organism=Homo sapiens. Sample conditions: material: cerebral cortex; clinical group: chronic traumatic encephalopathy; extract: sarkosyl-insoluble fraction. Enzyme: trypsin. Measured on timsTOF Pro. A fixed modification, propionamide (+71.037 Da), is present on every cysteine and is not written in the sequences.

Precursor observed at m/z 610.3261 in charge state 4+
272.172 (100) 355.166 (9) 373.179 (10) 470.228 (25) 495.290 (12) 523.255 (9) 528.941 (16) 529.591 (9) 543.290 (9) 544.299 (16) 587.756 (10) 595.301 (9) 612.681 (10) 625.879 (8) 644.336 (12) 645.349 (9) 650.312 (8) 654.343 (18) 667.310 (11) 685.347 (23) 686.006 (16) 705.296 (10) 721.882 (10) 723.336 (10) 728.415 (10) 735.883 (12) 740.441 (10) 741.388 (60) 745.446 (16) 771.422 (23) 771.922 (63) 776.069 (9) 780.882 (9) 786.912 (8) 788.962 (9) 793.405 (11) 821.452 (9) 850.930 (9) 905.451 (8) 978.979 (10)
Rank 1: IPEQSVLLLHACAHNPTGVDPR
Certainty: probable, 90%
Elemental formula: C106H172N32O32S; Calculated mass: 2437.2536 Da; Precursor error: +8.9 ppm; Intensity explained: 33%; Bond coverage: 6 of 21; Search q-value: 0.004; Species: Homo sapiens; Observed mass: 2437.275 Da
Interpreted peaks: y2 at 272.172; y10-H2O 2+ at 523.255; y5 at 543.290; y6 at 644.336; b6 at 654.343; y13 2+ at 723.336; y7 at 741.388